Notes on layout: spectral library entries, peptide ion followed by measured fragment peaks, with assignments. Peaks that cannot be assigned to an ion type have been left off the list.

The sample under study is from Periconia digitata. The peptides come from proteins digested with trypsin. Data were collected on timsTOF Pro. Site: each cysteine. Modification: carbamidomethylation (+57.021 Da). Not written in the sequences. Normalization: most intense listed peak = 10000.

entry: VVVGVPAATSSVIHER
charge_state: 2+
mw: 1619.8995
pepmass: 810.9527
mz_array: [1620.898, 1167.610, 1049.604, 999.516, 928.477, 827.434, 740.415, 711.880, 653.366, 575.294, 554.301, 551.347, 454.293, 441.215, 426.305, 355.230]
intensity_array: [3086, 10000, 173, 327, 236, 328, 118, 1263, 214, 163, 359, 140, 541, 313, 764, 1055]
annotation: ["p", "y_11", "b_12-18", "y_9", "y_8", "y_7", "y_6", "y_14^2", "y_5", "y_11-18^2", "y_4", "b_6", "b_5", "y_3", "a_5", "b_4"]
P(correct): 99%

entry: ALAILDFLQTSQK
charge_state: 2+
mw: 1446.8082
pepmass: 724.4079
mz_array: [1263.687, 1192.660, 1079.568, 1061.552, 985.566, 966.483, 949.457, 851.458, 744.423, 704.394, 597.348, 591.300, 579.353, 573.299, 482.329, 463.247, 454.334, 369.251, 362.195, 341.254, 275.165, 256.161]
intensity_array: [1033, 1853, 10000, 300, 380, 9229, 353, 1726, 217, 1600, 1133, 1676, 299, 297, 569, 898, 461, 1337, 307, 500, 286, 815]
annotation: ["y_11", "y_10", "y_9", "y_9-18", "b_9", "y_8", "y_8-17", "y_7", "b_7", "y_6", "b_6", "y_5", "b_6-18", "y_5-18", "b_5", "y_4", "a_5", "b_4", "y_3", "a_4", "y_2", "b_3"]
P(correct): 99%

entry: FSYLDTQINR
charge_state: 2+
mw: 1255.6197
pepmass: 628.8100
mz_array: [1109.551, 1092.546, 1022.524, 859.458, 842.447, 746.374, 728.372, 631.346, 626.274, 555.288, 546.275, 511.760, 398.171, 380.163]
intensity_array: [1984, 410, 2866, 5713, 416, 10000, 363, 3103, 525, 1053, 434, 521, 1310, 2048]
annotation: ["y_9", "y_9-17", "y_8", "y_7", "y_7-17", "y_6", "y_6-18", "y_5", "b_5", "y_9^2", "y_9-18^2", "y_8^2", "b_3", "b_3-18"]
P(correct): 99%

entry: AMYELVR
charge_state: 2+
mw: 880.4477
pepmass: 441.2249
mz_array: [810.412, 679.372, 661.366, 516.310, 499.285, 406.195, 387.269, 370.240, 274.184]
intensity_array: [1118, 10000, 108, 2568, 188, 590, 996, 135, 102]
annotation: ["y_6", "y_5", "y_5-18", "y_4", "y_4-17", "YEL internal", "y_3", "y_3-17", "y_2"]
P(correct): 99%